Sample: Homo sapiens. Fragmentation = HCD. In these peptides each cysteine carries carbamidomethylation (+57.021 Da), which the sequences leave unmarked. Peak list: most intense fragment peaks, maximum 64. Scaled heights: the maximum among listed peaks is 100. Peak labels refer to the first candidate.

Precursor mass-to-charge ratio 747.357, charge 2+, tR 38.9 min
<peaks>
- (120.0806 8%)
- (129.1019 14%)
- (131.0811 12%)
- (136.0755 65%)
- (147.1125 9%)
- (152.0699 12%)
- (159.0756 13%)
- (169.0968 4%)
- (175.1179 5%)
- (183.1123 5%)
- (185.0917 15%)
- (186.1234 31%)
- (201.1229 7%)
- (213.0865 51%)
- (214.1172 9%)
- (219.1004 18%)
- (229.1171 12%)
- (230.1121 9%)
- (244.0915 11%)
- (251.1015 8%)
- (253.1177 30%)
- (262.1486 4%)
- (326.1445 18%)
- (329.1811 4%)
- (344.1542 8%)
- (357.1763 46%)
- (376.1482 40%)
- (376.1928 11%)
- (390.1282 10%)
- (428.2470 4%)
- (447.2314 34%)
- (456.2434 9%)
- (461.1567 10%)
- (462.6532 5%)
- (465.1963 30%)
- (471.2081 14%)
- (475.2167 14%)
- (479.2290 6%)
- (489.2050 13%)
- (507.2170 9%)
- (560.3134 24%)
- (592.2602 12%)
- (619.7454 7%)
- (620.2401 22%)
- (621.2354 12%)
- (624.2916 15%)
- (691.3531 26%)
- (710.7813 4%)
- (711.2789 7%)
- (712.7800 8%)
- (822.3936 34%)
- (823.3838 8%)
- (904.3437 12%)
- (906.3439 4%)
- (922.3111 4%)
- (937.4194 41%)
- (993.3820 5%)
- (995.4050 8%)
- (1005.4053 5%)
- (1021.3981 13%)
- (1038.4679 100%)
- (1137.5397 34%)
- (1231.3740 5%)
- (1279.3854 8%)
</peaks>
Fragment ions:
  1038.4679 y9
  357.1763 b3
  937.4194 y8
  822.3936 y7
  1137.5397 y10
  447.2314 y4
  691.3531 y6
  560.3134 y5
  624.2916 y11-H2O++
  229.1171 b2
  376.1928 y3
  456.2434 b4
  201.1229 a2
  175.1179 y1
  428.2470 a4
  262.1486 y2
  329.1811 a3
Assignment: LDQVTDMMIANSR
Confidence: 0.99
Modified residues: none
Formula: C60H104N18O22S2
Intensity explained: 39%
Protein match: Partitioning defective 6 homolog beta (PARD6B, Q9BYG5)
Location: 228-240
Taxon: Homo sapiens
Observed mass: 1492.699 Da
Order not fixed by the main ion series: L1-D2